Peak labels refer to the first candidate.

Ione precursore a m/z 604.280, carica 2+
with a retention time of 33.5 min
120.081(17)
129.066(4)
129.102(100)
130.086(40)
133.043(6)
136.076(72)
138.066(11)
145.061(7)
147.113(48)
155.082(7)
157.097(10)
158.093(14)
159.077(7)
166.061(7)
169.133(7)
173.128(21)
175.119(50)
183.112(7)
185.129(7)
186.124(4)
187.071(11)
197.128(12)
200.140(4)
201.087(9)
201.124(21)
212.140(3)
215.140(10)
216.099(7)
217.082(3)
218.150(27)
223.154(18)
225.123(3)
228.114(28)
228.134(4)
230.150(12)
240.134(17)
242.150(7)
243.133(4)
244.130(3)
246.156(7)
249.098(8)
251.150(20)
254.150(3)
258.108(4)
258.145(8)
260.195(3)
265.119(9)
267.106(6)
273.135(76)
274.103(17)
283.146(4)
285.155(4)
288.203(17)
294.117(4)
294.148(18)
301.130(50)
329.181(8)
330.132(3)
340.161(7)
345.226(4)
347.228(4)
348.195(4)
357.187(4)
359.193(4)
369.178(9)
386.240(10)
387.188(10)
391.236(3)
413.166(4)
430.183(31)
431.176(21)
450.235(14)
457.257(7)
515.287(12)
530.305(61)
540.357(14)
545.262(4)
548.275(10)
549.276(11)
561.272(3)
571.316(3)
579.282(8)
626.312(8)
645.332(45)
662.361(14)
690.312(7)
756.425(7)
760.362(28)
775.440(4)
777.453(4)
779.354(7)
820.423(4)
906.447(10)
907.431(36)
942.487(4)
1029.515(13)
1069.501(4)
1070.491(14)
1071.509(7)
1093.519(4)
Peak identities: 120.081 = immonium F, 136.076 = immonium Y, 158.093 = y1-NH3, 175.119 = y1, 246.156 = y2, 273.135 = a2, 285.155 = internal GVQ, 301.130 = b2, 357.187 = y3-NH3, 530.305 = y5, 645.332 = y6, 760.362 = y7, 907.431 = y8, 1070.491 = y9
Top hit: HYFN(+0.98)DGVQAR
Assignment confidence: very high
Mods: deamidation on N4 | Intensity explained: 34% | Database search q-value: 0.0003 | Protein: corrinoid adenosyltransferase (cobO, Q73R81) | Residues: 157-166 | Stretches of unproven order: G6-Q8

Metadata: In terms of species, the sample is from Treponema denticola ATCC 35405. Experimental condition: strain: ATCC 35405. The peptides result from digestion with trypsin. Mass spectrometer: Q Exactive.